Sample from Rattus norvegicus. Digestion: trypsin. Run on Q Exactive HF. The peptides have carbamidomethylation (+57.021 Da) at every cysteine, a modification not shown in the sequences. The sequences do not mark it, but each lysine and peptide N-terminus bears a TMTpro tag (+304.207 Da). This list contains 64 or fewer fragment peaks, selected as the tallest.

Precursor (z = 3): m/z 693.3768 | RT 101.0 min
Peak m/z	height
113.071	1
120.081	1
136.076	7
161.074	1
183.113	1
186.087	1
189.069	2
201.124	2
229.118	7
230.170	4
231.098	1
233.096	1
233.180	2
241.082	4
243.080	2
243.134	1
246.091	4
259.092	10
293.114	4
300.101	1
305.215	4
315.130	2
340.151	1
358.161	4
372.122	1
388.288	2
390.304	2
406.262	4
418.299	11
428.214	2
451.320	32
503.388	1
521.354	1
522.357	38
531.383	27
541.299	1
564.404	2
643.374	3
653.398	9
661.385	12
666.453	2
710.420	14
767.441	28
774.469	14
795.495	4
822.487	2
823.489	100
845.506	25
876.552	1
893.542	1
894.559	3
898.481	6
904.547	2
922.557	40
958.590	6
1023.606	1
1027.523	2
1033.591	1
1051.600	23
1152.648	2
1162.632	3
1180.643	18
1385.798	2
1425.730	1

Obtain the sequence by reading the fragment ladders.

Precursor record: m/z 693.3768 | charge 3+ | neutral mass 2077.109 Da.

y ions in order from the C-terminus, measured from water plus a proton (19.018):
y1 451.320: +432.302 = K(+304.21)
y2 522.357: +71.037 = A
y3 653.398: +131.041 = M
y4 710.420: +57.022 = G
y5 767.441: +57.021 = G
y6 898.481: +131.040 = M
y7 1027.523: +129.042 = E
End of the y ladder to MH+: 1050.59 = a gap (residues unknown)

b series read N-terminus first; origin at a proton (1.007):
b1 418.299: +417.292 = L/I with the terminal +304.21
b2 531.383: +113.084 = L/I
b4 823.489: +292.106 = a gap (could be E + Y, in either order)
b5 922.557: +99.068 = V
b6 1051.600: +129.043 = E
b7 1180.643: +129.043 = E
b? 1425.730: +245.087 = a gap (could be M + N, in either order)
Mass difference, last b ion to MH+ minus H2O: 634.38 = a gap (residues unknown)

So far the sequence reads LL{292.106}VEEMGGMAK, with masses in place of the unread parts. Each L may be isoleucine.

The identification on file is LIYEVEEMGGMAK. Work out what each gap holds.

- YE: calculated 292.106, observed 292.106
Peptide mass: 2077.108 Da (calculated).

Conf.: confident
Fragment assignments: {"451.320": "y1", "522.357": "y2", "653.398": "y3", "710.420": "y4", "767.441": "y5", "898.481": "y6", "1027.523": "y7", "418.299": "b1", "531.383": "b2", "823.489": "b4", "922.557": "b5", "1051.600": "b6", "1180.643": "b7", "1425.730": "b10", "904.547": "b5-H2O", "1033.591": "b6-H2O", "1162.632": "b7-H2O", "390.304": "a1", "503.388": "a2", "666.453": "a3", "795.495": "a4", "894.559": "a5", "1023.606": "a6", "1152.648": "a7", "161.074": "int MG-CO", "189.069": "int MG", "201.124": "int EV-CO", "229.118": "int EV", "231.098": "int EE-CO", "241.082": "int EE-H2O", "246.091": "int MGG", "259.092": "int EE", "293.114": "int YE", "340.151": "int EVE-H2O", "358.161": "int EVE", "136.076": "Y immonium", "305.215": "tag ion"}